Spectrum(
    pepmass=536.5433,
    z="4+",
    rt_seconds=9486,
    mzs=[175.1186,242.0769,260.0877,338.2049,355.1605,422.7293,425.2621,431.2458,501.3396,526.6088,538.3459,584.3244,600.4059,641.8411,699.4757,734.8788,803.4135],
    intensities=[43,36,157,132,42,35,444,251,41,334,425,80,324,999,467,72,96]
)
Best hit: SDRLTLLRPDDWHIHLR
Match confidence: 90%
PTMs: none
Formula: C95H151N31O26
Theoretical neutral mass: 2142.1447 Da
Explained intensity: 65%
Bonds covered: 6 of 16
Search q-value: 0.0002
From protein: Dihydroorotase (pyrC, Q88NW7)
Taxon: Pseudomonas putida
Measured neutral mass: 2142.144 Da
Annotated peaks: 175.1186 = y1+; 338.2049 = y5++; 422.7293 = y6-NH3++; 425.2621 = y3+; 431.2458 = y6++; 538.3459 = y4+; 584.3244 = b10++; 641.8411 = b11++; 734.8788 = b12++; 803.4135 = b13++

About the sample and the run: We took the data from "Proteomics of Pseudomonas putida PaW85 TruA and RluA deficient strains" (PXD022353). The sample was taken from Pseudomonas putida KT2440. Recorded for this sample: strain: PaW85 (KT2440 isogenic); material: whole cells; genotype: wild type; medium: M9 glucose + casamino acids; time: mid-log phase. The peptides result from digestion with trypsin. Acquisition was done on LTQ Orbitrap XL.